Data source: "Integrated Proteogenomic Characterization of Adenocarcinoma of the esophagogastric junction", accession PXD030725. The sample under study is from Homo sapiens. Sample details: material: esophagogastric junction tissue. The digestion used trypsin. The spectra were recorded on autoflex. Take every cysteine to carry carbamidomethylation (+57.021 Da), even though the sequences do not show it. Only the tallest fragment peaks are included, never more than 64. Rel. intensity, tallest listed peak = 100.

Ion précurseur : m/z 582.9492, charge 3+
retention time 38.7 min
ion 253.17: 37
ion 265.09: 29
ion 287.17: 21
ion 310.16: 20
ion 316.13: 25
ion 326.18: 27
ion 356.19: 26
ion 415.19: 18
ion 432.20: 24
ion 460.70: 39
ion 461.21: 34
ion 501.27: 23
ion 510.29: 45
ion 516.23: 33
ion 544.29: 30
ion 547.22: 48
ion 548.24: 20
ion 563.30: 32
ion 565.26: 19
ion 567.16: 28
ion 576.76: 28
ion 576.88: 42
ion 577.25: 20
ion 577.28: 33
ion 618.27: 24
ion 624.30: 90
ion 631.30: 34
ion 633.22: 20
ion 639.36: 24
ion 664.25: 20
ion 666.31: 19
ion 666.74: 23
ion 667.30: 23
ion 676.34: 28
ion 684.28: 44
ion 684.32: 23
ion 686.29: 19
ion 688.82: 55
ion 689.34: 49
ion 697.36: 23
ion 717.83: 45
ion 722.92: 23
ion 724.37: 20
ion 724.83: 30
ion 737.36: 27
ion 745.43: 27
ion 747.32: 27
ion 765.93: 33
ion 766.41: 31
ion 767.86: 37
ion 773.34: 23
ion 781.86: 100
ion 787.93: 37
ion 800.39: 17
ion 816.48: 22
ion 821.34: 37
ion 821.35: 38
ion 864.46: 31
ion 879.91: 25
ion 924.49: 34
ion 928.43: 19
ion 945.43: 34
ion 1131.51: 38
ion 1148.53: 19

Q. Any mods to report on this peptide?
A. None.

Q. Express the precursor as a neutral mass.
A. First m/z − 1.00728, then × 3: 1745.826 Da.

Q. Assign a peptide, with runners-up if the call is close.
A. ALWEVEVVHHDPCR
How sure: 99%

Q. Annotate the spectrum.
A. 415.19 = internal WEV | 432.20 = y3+ | 460.70 = y7++ | 547.22 = y4+ | 577.28 = precursor-NH3+++ | 624.30 = y10++ | 684.28 = y5+ | 688.82 = y11++ | 773.34 = y12-NH3++ | 781.86 = y12++ | 821.35 = y6+ | 1131.51 = y9-NH3+ | 1148.53 = y9+

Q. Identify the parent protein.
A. Inositol 1,4,5-trisphosphate-gated calcium channel ITPR3 (ITPR3, Q14573), residues 281 to 294.

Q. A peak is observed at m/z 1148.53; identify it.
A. m/z 1148.53 is assigned as y9+, that is, the last 9 residues (EVVHHDPCR), charge 1+.

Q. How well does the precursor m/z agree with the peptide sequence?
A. Expected m/z 582.9509; deviation -2.9 ppm.

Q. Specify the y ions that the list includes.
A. y3, y4, y5, y6, y7, y9, y10, y11 and y12.